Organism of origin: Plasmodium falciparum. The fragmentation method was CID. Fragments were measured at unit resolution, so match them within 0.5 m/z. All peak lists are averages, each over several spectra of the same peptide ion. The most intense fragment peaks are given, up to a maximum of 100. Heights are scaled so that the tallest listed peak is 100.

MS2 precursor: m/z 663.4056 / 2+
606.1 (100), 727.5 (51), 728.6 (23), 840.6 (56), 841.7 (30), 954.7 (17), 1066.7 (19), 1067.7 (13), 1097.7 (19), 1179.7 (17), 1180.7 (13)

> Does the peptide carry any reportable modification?
No modification to report.

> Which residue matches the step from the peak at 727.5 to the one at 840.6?
The match is leucine or isoleucine (L/I): gap 113.1, residue mass 113.1.

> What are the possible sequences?
DIGSLLKPEILK
Probability: 0.99
Close rivals: nothing close

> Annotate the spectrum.
606.1 → y11^2+
727.5 → y6
728.6 → y6 iso1
840.6 → y7
841.7 → y7 iso1
1066.7 → b10
1067.7 → b10 iso1
1097.7 → y10
1179.7 → b11
1180.7 → b11 iso1

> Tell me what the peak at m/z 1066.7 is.
What appears at m/z 1066.7 is b10, namely the first 10 residues (DIGSLLKPEI), charge 1+.

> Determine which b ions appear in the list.
b10 and b11.